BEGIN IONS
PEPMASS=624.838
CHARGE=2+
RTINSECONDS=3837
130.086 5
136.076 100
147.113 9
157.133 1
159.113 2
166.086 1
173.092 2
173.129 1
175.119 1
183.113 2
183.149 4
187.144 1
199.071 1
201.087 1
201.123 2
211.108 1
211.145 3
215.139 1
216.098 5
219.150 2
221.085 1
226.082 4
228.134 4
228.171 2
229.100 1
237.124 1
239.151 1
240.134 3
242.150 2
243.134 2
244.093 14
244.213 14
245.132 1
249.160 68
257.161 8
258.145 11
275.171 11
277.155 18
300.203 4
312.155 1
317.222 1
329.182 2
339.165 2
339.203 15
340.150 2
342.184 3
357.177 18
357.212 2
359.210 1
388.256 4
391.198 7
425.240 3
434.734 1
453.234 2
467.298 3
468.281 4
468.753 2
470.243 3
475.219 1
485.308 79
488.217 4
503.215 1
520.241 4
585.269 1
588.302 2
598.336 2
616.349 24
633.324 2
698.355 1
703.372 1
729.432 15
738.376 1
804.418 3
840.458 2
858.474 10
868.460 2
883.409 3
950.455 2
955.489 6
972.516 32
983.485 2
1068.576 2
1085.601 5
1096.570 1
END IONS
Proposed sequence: YLNELMPLQK
Assignment confidence: 99%
Other possibilities: nothing close
Elemental formula: C57H93N13O16S
Calculated mass: 1247.6584 Da
Share of listed intensity explained: 86%
Taxon: Entamoeba histolytica
Measured neutral mass: 1247.661 Da
Order not fixed by the main ion series: none
Peak identities:
immonium Y 136.076
y4 485.308
a2 249.160
y8 972.516
y5 616.349
b2 277.155
internal LNE 357.177
y6 729.432
internal PLQ 339.203
internal NE 244.093
y2 275.171
y2-17 258.145
y7 858.474
y1 147.113
y2-18 257.161
b3 391.198
y8-17 955.489
y1-17 130.086
y9 1085.601
internal NE-28 216.098
internal PL-28 183.149
internal NE-18 226.082
b4 520.241
y4-17 468.281
internal NELM 488.217
y3 388.256
internal LN 228.134
y4-18 467.298
internal PL 211.145
internal LMP 342.184
internal MPLQ 470.243
y7-18 840.458
internal EL 243.134
y9-17 1068.576
internal LQ 242.150
b5 633.324
internal LNE-18 339.165
internal EL-28 215.139
b4-17 503.215
internal LM 245.132
internal MP 229.100

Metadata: Species sampled: Entamoeba histolytica HM-1:IMSS. Experimental condition: strain: HM-1:IMSS; material: trophozoites; genotype: empty vector (pEhEx-HA mock); treatment: DSP crosslinking; medium: BIS medium; extract: anti-HA co-immunoprecipitation eluate. Enzyme used for proteolysis: trypsin. What were the spectra measured on? Orbitrap Fusion Lumos.